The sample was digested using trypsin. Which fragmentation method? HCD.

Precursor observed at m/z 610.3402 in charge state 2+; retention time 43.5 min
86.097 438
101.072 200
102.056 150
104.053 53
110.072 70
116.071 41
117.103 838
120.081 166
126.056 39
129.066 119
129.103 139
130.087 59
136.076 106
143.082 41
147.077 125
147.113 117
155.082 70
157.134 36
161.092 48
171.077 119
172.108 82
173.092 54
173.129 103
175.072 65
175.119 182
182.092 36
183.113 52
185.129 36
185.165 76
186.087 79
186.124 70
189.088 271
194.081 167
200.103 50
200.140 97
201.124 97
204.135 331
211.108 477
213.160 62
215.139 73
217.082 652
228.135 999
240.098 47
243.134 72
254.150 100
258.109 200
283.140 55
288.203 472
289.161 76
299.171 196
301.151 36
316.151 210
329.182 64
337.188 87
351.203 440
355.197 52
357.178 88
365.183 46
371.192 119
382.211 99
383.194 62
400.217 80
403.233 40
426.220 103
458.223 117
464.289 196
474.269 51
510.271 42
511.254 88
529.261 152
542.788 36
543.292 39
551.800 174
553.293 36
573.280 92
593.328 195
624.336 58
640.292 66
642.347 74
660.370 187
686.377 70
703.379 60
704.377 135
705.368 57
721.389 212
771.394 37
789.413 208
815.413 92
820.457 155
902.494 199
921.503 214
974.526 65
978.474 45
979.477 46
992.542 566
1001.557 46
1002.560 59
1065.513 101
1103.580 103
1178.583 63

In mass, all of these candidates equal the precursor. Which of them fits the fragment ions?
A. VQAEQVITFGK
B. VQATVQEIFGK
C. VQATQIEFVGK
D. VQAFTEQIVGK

Selected: B, VQATVQEIFGK.

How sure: high
Peak labels:
86.097: immonium L/I
101.072: immonium Q
102.056: immonium E
120.081: immonium F
129.103: y1-H2O
130.087: y1-NH3
147.113: y1
186.124: y2-H2O
200.140: a2
204.135: y2
211.108: b2-NH3
228.135: b2
283.140: QAT-H2O internal
299.171: b3
301.151: QAT internal
329.182: TVQ internal
351.203: y3
357.178: VQE internal
371.192: QEI internal
382.211: b4-H2O
383.194: b4-NH3
400.217: b4
458.223: TVQE internal
464.289: y4
551.800: y10-H2O++
593.328: y5
703.379: y6-H2O
721.389: y6
820.457: y7
921.503: y8
974.526: y9-H2O
992.542: y9
1103.580: y10-NH3
Probably mixed in: SEVLESVADIR/2 at m/z 609.32, with y1 175.119, b2 217.082, y2 288.203, b3 316.151, y3 403.233, y4 474.269, y6 660.370, y7 789.413, b8 815.413, y8 902.494, y9 1001.557